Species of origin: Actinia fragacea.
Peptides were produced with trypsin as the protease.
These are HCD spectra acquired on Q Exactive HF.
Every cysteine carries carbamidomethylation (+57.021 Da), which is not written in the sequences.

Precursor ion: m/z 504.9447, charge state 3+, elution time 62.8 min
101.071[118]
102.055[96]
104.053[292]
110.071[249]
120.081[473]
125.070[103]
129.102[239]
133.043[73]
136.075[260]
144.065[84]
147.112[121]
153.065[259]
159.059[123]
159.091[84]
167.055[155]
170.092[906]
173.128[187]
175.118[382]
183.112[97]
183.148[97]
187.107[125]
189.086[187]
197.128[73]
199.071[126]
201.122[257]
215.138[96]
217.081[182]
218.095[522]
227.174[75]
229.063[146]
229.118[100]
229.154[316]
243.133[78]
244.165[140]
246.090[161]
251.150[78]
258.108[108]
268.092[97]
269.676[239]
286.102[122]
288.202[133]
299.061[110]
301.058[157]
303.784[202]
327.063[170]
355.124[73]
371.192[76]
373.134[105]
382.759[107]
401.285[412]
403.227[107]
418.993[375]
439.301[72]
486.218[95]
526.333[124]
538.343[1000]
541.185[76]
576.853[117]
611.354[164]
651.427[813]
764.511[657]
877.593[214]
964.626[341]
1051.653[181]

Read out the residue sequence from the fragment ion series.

For the precursor at m/z 504.9447 in charge state 3+, the neutral mass is 1511.812 Da.

y series from the C-terminal end, starting value H2O + H+ (19.018):
y1 175.118: +156.100 = R
y2 288.202: +113.084 = L/I
y3 401.285: +113.083 = L/I
y4 538.343: +137.058 = H
y5 651.427: +113.084 = L/I
y6 764.511: +113.084 = L/I
y7 877.593: +113.082 = L/I
y8 964.626: +87.033 = S
y9 1051.653: +87.027 = S
Delta (MH+ - last y): 461.17 = a stretch of undetermined residues

Combined: <gap 461.17>SSLLLHLLR. These steps give only the mass of each gap. I and L are not distinguished.

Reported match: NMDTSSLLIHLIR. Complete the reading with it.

Gap 461.17 -> NMDT (461.158)
Calculated mass 1511.813 Da; observed 1511.812 Da.

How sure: 99%
Fragment assignments:
104.053	imm. M
110.071	imm. H
173.128	SL-CO internal
175.118	y1
183.112	SL-H2O internal
189.086	TS internal
199.071	DT-H2O internal
201.122	SL internal
217.081	DT internal
218.095	a2
227.174	LL internal
229.063	b2-NH3
246.090	b2
251.150	IH internal
269.676	y4++
288.202	y2
382.759	y6++
401.285	y3
439.301	y7++
526.333	y9++
538.343	y4
576.853	y10++
651.427	y5
764.511	y6
877.593	y7
964.626	y8
1051.653	y9